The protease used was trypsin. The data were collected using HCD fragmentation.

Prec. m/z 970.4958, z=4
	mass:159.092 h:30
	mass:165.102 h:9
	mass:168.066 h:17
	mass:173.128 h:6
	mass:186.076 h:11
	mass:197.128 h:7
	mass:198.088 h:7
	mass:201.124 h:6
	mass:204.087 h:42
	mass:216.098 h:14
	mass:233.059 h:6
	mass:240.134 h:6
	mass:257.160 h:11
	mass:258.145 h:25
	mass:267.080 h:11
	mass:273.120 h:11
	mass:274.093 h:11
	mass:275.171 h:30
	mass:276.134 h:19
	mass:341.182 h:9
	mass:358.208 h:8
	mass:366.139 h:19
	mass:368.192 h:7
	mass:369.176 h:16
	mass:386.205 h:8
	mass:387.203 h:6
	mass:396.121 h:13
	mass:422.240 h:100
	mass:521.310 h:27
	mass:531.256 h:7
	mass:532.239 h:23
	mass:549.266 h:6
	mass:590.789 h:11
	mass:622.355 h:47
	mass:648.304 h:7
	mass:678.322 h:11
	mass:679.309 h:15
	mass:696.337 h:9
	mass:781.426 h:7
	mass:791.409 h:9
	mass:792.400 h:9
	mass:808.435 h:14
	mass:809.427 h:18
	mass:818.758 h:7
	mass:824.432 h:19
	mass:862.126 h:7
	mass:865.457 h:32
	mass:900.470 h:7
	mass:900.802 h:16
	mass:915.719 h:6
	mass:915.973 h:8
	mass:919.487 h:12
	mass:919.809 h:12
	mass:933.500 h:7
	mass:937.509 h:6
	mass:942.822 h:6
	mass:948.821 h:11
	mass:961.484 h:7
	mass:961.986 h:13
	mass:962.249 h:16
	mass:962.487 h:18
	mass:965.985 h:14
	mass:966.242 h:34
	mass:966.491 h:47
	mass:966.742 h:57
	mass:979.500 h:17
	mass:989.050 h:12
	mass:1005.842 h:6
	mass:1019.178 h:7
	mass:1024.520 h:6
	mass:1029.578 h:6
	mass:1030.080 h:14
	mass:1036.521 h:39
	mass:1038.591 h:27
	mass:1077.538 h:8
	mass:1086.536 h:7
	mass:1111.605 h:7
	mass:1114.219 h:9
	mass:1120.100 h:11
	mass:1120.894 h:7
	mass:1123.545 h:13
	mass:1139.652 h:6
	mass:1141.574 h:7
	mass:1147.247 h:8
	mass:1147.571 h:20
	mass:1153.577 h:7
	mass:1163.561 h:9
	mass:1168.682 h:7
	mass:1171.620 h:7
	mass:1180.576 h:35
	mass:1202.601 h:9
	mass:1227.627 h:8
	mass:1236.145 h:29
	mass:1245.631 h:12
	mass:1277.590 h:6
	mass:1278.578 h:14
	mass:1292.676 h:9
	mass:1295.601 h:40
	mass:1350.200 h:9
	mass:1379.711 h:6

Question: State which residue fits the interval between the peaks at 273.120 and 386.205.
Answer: Difference 113.085, in line with leucine or isoleucine (L/I) (residue mass 113.084).

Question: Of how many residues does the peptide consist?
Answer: The peptide has 34 residues.

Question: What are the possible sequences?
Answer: QSGLYFIKPLKANQQFLVYCEIDGSGNGWTVFQK
Est. probability: 99%

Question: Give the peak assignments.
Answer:
- 422.240: y(3)
- 966.742: precursor-NH3^4 iso2
- 966.491: precursor-NH3^4 iso1
- 622.355: y(5)
- 1295.601: y(12)
- 1036.521: y(9)
- 1180.576: y(11)
- 966.242: precursor-NH3^4
- 865.457: y(7)
- 275.171: y(2)
- 159.092: Imm-W
- 1236.145: b(21)^2
- 521.310: y(4)
- 1038.591: b(18)^2
- 258.145: y(2)-NH3
- 532.239: b(5)-NH3
- 824.432: b(21)^3
- 276.134: int QF
- 809.427: b(7)
- 979.500: y(8)
- 369.176: b(4)-NH3
- 900.802: b(23)^3 iso1
- 679.309: b(6)-NH3
- 1030.080: b(18)-NH3^2
- 808.435: y(6)
- 216.098: b(2)
- 965.985: precursor-H2O^4
- 1278.578: y(12)-NH3
- 396.121: int YCE
- 1123.545: y(10)
- 989.050: b(17)^2
- 267.080: int YC
- 678.322: b(6)-H2O
- 590.789: y(11)^2
- 257.160: y(2)-H2O
- 273.120: b(3)
- 1292.676: b(22)^2
- 791.409: b(7)-H2O
- 1350.200: b(23)^2
- 792.400: b(7)-NH3
- 696.337: b(6)
- 386.205: b(4)
- 1227.627: b(21)-NH3^2
- 358.208: a(4)
- 368.192: b(4)-H2O
- 900.470: b(23)^3
- 862.126: b(22)^3
- 648.304: y(12)^2
- 1171.620: b(20)^2
- 961.484: y(8)-H2O
- 198.088: b(2)-H2O
- 781.426: a(7)
- 531.256: b(5)-H2O
- 1111.605: b(19)-NH3^2
- 1086.536: b(29)^3
- 233.059: int CE
- 1277.590: y(12)-H2O
- 173.128: int TV-CO
- 387.203: int WTV
- 937.509: b(8)
- 201.124: int TV
- 549.266: b(5)
- 1024.520: b(28)^3
- 1029.578: b(18)-H2O^2

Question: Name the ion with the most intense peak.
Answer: The peak at m/z 422.240 is the ion y(3), which here means the last 3 residues (FQK), charge 1+.

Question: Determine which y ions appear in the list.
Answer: y2, y3, y4, y5, y6, y7, y8, y9, y10, y11 and y12.

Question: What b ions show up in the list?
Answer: b2, b3, b4, b5, b6, b7, b8, b17, b18, b20, b21, b22, b23, b28 and b29.